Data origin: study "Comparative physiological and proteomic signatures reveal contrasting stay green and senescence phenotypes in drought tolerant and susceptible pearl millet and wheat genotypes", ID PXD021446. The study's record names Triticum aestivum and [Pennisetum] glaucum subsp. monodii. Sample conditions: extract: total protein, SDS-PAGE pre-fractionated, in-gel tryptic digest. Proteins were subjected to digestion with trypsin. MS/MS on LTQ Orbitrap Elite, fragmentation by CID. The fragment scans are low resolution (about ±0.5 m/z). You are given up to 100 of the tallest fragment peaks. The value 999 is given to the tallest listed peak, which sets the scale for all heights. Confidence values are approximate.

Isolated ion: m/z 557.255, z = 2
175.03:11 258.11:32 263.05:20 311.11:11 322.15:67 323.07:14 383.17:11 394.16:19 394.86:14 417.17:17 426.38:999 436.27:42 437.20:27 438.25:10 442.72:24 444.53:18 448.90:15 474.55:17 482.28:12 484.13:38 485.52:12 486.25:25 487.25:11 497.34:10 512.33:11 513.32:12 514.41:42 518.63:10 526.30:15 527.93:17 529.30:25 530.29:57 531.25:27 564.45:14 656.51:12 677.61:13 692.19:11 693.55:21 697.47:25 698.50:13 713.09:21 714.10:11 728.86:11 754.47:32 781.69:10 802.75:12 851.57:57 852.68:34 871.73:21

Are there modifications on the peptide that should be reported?
Yes, specifically oxidation on M8.

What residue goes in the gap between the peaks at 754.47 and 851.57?
The residue matching the gap of 97.10 is proline (P), residue mass 97.05.

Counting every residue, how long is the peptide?
9 residues.

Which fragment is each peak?
426.38 y7++, 322.15 y2, 851.57 y7, 852.68 y7 M+1, 754.47 y6, 697.47 y5, 698.50 y5 M+1

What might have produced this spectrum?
{"FDPGFIDM(ox)R": "high, 98%"}

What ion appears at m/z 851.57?
Peak at m/z 851.57, assigned y7: the last 7 residues (PGFIDMR), charge 1+.

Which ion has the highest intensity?
Peak m/z 426.38 -> y7++: the last 7 residues (PGFIDMR), charge 2+.